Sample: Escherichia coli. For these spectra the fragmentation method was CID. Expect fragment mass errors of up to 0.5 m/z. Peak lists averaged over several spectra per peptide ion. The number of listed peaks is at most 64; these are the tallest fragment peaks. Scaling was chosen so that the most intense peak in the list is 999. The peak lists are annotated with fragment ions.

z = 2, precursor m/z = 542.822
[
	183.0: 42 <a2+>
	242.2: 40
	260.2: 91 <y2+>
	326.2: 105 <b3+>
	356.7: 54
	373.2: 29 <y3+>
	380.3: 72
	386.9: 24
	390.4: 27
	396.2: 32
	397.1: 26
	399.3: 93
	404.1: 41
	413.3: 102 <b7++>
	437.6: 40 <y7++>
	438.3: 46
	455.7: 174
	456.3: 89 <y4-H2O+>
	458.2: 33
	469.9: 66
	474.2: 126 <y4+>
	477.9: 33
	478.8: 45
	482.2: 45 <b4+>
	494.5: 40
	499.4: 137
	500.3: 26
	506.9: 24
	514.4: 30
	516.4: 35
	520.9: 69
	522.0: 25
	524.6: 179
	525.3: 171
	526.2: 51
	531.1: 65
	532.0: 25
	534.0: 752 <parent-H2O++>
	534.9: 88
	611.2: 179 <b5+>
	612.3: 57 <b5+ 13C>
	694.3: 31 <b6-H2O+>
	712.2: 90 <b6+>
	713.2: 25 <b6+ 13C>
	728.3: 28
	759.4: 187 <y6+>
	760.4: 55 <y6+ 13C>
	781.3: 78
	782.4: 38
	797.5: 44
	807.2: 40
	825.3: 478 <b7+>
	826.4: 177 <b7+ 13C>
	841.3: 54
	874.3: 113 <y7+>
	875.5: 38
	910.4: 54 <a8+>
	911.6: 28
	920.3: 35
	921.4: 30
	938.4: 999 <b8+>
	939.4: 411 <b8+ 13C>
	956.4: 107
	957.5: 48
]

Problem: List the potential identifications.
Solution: PIDRETLLK (prob. 99%)